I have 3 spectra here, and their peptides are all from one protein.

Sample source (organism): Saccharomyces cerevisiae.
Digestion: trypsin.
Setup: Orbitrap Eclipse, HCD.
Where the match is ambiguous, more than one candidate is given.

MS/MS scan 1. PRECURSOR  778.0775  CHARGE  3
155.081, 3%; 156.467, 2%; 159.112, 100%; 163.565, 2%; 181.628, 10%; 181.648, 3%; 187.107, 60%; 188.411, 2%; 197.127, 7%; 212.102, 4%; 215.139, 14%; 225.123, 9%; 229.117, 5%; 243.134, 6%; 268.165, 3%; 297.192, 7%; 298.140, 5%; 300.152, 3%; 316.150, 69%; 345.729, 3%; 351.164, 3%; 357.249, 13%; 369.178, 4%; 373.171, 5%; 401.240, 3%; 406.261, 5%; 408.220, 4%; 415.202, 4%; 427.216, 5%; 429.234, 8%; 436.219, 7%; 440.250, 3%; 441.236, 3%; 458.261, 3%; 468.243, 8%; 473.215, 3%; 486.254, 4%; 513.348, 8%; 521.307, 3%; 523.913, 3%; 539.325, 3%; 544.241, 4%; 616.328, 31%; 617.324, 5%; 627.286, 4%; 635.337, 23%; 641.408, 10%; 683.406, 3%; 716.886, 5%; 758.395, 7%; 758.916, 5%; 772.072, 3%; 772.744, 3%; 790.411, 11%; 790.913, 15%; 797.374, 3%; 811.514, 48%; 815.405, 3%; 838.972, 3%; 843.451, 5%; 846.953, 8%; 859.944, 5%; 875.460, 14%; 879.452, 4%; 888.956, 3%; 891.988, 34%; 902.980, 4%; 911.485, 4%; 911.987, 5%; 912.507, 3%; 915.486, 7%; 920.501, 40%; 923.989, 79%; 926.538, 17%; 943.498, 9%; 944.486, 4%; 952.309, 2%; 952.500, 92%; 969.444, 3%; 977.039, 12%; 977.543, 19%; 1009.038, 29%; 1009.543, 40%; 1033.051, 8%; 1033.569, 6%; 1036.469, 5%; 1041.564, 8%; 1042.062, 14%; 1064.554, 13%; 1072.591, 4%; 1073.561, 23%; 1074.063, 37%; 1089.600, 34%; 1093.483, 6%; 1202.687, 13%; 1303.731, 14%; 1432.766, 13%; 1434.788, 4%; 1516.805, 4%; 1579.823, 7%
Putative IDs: {"SVELGPGLM[Oxidation]ETIYDGIQRPLK": "99%"}
Peaks accounted for:
- 155.081: GP internal
- 159.112: a2
- 187.107: b2
- 197.127: TI-H2O internal
- 212.102: GPG internal
- 215.139: TI internal
- 225.123: EL-H2O internal
- 229.117: VE internal
- 243.134: EL internal
- 268.165: LGP internal
- 298.140: b3-H2O
- 300.152: ELG internal
- 316.150: b3
- 357.249: y3
- 401.240: a4
- 406.261: y7++
- 415.202: PGLM[Oxidation] internal
- 429.234: b4
- 458.261: a5
- 468.243: b5-H2O
- 486.254: b5
- 513.348: y4
- 544.241: PGLM[Oxidation]E internal
- 641.408: y5
- 716.886: y12++
- 772.072: prec-H2O+++
- 790.411: y13++
- 790.913: y13++ M+1
- 811.514: y7
- 846.953: y14++
- 875.460: y15++
- 891.988: y16-CH4SO++
- 920.501: y17-CH4SO++
- 923.989: y16++
- 926.538: y8
- 943.498: y17-H2O++
- 952.500: y17++
- 977.039: y18-CH4SO++
- 977.543: y18-CH4SO++ M+1
- 1009.038: y18++
- 1009.543: y18++ M+1
- 1041.564: y19-CH4SO++
- 1042.062: y19-CH4SO++ M+1
- 1064.554: y19-H2O++
- 1073.561: y19++
- 1074.063: y19++ M+1
- 1089.600: y9
- 1202.687: y10
- 1303.731: y11
- 1432.766: y12
- 1579.823: y13

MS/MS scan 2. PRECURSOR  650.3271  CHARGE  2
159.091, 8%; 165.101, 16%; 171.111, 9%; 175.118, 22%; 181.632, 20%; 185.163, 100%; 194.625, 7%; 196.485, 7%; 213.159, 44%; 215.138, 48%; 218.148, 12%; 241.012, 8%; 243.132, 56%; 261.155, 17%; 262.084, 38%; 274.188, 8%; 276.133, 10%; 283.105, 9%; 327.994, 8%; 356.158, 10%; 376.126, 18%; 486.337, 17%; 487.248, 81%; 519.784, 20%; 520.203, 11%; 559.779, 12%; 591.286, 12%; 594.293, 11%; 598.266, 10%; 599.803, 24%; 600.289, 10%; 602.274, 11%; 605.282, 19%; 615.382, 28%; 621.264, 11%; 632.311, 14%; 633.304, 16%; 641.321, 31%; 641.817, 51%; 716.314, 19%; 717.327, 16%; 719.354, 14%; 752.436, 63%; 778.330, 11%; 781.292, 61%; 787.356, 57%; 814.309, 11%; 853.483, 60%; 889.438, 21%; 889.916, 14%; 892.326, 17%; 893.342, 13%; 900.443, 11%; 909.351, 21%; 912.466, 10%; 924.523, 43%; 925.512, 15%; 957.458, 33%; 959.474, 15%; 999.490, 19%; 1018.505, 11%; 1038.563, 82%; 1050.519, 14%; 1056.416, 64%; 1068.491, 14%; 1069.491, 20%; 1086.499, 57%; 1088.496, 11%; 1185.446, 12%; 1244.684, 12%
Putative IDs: {"TC[Carbamidomethyl]NATHELVVR": "99%"}
Peaks accounted for:
- 175.118: y1
- 262.084: b2
- 274.188: y2
- 376.126: b3
- 486.337: y4
- 519.784: y9++
- 591.286: y10-NH3++
- 599.803: y10++
- 615.382: y5
- 641.321: prec-H2O++
- 641.817: prec-NH3++
- 752.436: y6
- 814.309: b7
- 853.483: y7
- 924.523: y8
- 1038.563: y9

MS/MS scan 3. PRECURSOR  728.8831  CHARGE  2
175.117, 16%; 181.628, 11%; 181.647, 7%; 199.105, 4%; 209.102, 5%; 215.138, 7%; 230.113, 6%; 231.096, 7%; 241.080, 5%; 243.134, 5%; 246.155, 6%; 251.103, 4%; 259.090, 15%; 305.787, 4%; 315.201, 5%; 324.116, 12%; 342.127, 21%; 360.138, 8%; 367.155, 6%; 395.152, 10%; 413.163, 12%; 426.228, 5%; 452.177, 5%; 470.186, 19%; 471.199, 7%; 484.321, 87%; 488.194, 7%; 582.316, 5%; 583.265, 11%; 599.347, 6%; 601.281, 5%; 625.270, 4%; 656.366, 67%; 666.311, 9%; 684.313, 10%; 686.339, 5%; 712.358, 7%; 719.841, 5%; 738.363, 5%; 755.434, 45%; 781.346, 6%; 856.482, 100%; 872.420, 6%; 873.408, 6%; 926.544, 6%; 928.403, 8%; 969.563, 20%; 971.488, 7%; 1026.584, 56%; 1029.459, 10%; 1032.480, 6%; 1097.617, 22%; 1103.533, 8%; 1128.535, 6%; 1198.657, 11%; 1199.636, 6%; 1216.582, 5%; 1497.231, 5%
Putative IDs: {"EETAGLTVGDPVLR": "99%"}
Peaks accounted for:
- 175.117: y1
- 215.138: LT internal
- 230.113: TAG internal
- 231.096: a2
- 241.080: b2-H2O
- 259.090: b2
- 342.127: b3-H2O
- 360.138: b3
- 413.163: b4-H2O
- 470.186: b5-H2O
- 484.321: y4
- 488.194: b5
- 582.316: y5-NH3
- 583.265: b6-H2O
- 599.347: y5
- 601.281: b6
- 656.366: y6
- 684.313: b7-H2O
- 755.434: y7
- 856.482: y8
- 969.563: y9
- 1026.584: y10
- 1097.617: y11
- 1198.657: y12

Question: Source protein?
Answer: V-type proton ATPase catalytic subunit A (VMA1, P17255).

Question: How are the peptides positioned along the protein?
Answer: EETAGLTVGDPVLR (75-88), SVELGPGLMETIYDGIQRPLK (94-114), TCNATHELVVR (357-367).

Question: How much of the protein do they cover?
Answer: The sequence coverage is 46 of 1071 residues, equal to 4%.